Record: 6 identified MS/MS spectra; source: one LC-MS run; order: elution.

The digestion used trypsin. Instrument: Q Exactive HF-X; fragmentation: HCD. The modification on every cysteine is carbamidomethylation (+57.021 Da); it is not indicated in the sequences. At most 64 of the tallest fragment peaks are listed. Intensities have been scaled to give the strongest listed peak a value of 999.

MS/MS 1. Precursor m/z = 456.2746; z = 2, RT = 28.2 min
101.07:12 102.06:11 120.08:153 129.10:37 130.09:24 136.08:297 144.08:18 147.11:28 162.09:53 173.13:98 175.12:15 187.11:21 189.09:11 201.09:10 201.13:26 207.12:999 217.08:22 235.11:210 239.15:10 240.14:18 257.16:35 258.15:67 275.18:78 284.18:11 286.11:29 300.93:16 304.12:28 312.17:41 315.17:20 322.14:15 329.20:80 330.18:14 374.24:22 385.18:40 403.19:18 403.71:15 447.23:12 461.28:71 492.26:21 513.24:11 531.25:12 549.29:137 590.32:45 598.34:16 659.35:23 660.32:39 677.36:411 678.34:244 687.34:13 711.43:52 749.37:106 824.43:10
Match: TVISNIHK, 90%
Monoisotopic mass: 910.5236 Da
Bonds covered: 4 of 7
Protein match: Ethanolamine ammonia-lyase small subunit (eutC, A0A1D2LYJ2)
Stretches of unproven order: T1-V2, S4-I6
Interpreted peaks: 129.10 -> y1-H2O, 130.09 -> y1-NH3, 147.11 -> y1, 173.13 -> a2, 201.13 -> b2, 284.18 -> y2, 598.34 -> y5, 711.43 -> y6

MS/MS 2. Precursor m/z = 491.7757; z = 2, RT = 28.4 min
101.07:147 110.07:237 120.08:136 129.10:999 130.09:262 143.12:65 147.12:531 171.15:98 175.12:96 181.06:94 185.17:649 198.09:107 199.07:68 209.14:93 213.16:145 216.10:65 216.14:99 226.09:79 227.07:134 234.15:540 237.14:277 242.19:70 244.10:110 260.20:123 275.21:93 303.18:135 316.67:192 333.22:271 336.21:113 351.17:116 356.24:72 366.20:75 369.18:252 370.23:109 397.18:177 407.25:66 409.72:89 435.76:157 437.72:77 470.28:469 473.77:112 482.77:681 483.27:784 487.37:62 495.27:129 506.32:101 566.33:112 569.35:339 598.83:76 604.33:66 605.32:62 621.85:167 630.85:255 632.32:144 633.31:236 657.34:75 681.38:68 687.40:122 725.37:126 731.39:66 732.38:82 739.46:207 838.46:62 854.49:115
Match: QDGLVHVSK, 99%
Monoisotopic mass: 981.5243 Da
Bonds covered: 7 of 8
Protein match: RNA helicase transcriptional accessory protein (tex, A0A1D2LP95)
Stretches of unproven order: G3-L4
Interpreted peaks: 101.07 -> a1, 110.07 -> imm(H), 129.10 -> y1-H2O, 130.09 -> y1-NH3, 147.12 -> y1, 185.17 -> internal LV-CO, 209.14 -> internal VH-CO, 213.16 -> internal LV, 216.10 -> a2, 216.14 -> y2-H2O, 226.09 -> b2-H2O, 227.07 -> b2-NH3, 234.15 -> y2, 237.14 -> internal VH, 244.10 -> b2, 316.67 -> b6-H2O²⁺, 333.22 -> y3, 336.21 -> internal VHV, 366.20 -> b7-H2O²⁺, 370.23 -> y7²⁺, 397.18 -> b4-NH3, 407.25 -> internal GLVH, 409.72 -> b8-H2O²⁺, 470.28 -> y4, 482.77 -> prec-H2O²⁺, 483.27 -> prec-NH3²⁺, 495.27 -> b5-H2O, 569.35 -> y5, 632.32 -> b6-H2O, 633.31 -> b6-NH3, 732.38 -> b7-NH3, 739.46 -> y7, 854.49 -> y8

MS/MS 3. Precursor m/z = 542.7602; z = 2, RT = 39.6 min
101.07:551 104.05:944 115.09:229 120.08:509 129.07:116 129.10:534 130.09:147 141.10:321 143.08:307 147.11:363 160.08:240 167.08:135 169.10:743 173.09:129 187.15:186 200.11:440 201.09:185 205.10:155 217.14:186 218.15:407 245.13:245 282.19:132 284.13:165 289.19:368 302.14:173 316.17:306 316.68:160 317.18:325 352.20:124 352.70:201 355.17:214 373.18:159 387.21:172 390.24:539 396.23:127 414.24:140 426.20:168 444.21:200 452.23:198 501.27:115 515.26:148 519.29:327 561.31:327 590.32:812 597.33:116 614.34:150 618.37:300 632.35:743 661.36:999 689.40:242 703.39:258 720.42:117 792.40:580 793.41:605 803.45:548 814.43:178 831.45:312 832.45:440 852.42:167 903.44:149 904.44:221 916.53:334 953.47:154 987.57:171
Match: MTDDISFQK, 90%
Monoisotopic mass: 1083.4907 Da
Bonds covered: 3 of 8
Stretches of unproven order: D3-Q8
Interpreted peaks: 104.05 -> imm(M), 120.08 -> imm(F), 130.09 -> y1-NH3, 147.11 -> y1, 205.10 -> a2, 852.42 -> y7, 953.47 -> y8

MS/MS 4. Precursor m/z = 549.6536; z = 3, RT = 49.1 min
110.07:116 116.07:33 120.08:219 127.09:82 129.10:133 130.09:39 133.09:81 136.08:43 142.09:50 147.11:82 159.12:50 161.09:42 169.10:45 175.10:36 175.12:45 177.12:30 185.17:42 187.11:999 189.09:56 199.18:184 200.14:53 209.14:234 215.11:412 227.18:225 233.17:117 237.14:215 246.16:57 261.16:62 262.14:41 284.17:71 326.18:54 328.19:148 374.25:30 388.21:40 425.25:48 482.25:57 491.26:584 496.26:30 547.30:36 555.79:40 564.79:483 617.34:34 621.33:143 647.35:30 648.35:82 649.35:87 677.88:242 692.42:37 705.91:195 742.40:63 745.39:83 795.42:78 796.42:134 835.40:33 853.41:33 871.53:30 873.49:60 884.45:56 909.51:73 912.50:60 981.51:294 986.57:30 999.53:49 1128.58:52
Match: HVPLDVLKQEIEAR, 90%
Monoisotopic mass: 1645.9152 Da
Bonds covered: 7 of 13
Protein match: Cytidylate kinase (cmk, A0A1D2LVR7)
Stretches of unproven order: H1-V2, P3-V6, E10-E12
Interpreted peaks: 110.07 -> imm(H), 175.12 -> y1, 209.14 -> a2, 237.14 -> b2, 246.16 -> y2, 617.34 -> y5, 705.91 -> y12²⁺, 745.39 -> y6, 873.49 -> y7, 986.57 -> y8

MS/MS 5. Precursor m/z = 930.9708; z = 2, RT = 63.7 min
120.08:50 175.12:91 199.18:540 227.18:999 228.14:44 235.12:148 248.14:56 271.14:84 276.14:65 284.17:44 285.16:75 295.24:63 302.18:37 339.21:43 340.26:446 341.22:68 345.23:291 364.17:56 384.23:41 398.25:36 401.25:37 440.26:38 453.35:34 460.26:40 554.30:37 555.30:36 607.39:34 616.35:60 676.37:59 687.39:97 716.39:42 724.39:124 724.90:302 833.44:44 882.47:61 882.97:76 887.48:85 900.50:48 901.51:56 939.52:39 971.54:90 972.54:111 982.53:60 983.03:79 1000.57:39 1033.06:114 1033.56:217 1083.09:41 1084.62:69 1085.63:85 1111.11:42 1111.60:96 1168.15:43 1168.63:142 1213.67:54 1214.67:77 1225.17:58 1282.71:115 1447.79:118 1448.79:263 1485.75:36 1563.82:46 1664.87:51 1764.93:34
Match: EMGFNPNAIWEVVQAR, 90%
Monoisotopic mass: 1859.8989 Da
Bonds covered: 4 of 15
Protein match: ATP-dependent DNA helicase RecQ (BTBSAS_110092, A0A1D2LUS6)
Stretches of unproven order: E1-N5, P6-A8, W10-A15
Interpreted peaks: 120.08 -> imm(F), 175.12 -> y1, 887.48 -> y7, 1000.57 -> y8, 1168.63 -> y10-NH3, 1282.71 -> y11

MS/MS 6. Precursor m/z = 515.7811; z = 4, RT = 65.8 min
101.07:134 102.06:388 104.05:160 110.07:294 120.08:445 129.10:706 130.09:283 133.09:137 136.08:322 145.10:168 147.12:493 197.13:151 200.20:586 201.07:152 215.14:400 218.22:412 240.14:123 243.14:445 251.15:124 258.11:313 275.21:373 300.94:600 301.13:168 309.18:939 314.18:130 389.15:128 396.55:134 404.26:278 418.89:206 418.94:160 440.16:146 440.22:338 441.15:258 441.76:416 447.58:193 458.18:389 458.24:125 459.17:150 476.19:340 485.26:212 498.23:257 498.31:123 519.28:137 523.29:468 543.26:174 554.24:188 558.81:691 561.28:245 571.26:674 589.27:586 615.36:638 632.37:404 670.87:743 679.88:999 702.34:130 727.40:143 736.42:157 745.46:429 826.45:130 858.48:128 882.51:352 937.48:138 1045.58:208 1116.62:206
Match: QEMSLIELAYHILDEKK, 99%
Monoisotopic mass: 2059.0660 Da
Bonds covered: 15 of 16
Protein match: Probable DNA-directed RNA polymerase subunit delta (rpoE, A0A1D2LST6)
Stretches of unproven order: Q1-E2
Interpreted peaks: 101.07 -> a1, 102.06 -> imm(E), 104.05 -> imm(M), 110.07 -> imm(H), 129.10 -> y1-H2O, 130.09 -> y1-NH3, 136.08 -> imm(Y), 147.12 -> y1, 215.14 -> internal IE-CO, 243.14 -> internal IE, 251.15 -> internal HI, 258.11 -> b2, 275.21 -> y2, 301.13 -> internal YH, 314.18 -> internal ELA, 389.15 -> b3, 404.26 -> y3, 441.76 -> y7²⁺, 458.18 -> b4-H2O, 476.19 -> b4, 485.26 -> internal LAYH, 519.28 -> y4, 523.29 -> y8²⁺, 558.81 -> y9²⁺, 561.28 -> a5, 571.26 -> b5-H2O, 589.27 -> b5, 615.36 -> y10²⁺, 632.37 -> y5, 670.87 -> y11-H2O²⁺, 679.88 -> y11²⁺, 736.42 -> y12²⁺, 745.46 -> y6, 882.51 -> y7, 1045.58 -> y8, 1116.62 -> y9